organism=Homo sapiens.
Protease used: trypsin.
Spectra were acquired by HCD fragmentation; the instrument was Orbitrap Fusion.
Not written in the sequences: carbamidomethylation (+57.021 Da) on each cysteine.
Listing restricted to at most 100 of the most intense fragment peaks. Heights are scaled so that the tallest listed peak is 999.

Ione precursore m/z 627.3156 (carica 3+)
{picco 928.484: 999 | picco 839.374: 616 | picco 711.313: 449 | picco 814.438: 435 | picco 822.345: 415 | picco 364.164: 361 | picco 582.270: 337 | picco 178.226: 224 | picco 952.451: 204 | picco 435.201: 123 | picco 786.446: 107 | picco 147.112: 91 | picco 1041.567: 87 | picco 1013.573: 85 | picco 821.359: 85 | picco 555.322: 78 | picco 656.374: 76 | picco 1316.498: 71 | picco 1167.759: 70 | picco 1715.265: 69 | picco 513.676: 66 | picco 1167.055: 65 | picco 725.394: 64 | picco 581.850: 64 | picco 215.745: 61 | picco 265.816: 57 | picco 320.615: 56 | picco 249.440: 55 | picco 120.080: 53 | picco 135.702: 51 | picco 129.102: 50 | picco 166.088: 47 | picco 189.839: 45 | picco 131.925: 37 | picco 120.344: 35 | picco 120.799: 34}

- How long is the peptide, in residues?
  17 residues long.

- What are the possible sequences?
  EVRAVTSANIQEFAGCK (confidence 0.99)

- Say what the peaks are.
  147.112 y1, 364.164 y3, 435.201 y4, 582.270 y5, 711.313 y6, 839.374 y7, 952.451 y8, 555.322 b5, 656.374 b6, 814.438 b8, 928.484 b9, 1041.567 b10, 129.102 y1-18, 821.359 y7-18, 822.345 y7-17, 725.394 b7-18, 786.446 a8, 1013.573 a10, 120.080 F immonium

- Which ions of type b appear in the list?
  b5, b6, b8, b9 and b10.

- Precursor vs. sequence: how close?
  Since the calculated m/z is 627.3159, the error works out to -0.4 ppm.

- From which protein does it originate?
  Receptor tyrosine-protein kinase erbB-2 (ERBB2, P04626), residues 352 to 368.

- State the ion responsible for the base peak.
  You are looking at b9 at m/z 928.484, which corresponds to the first 9 residues (EVRAVTSAN), charge 1+.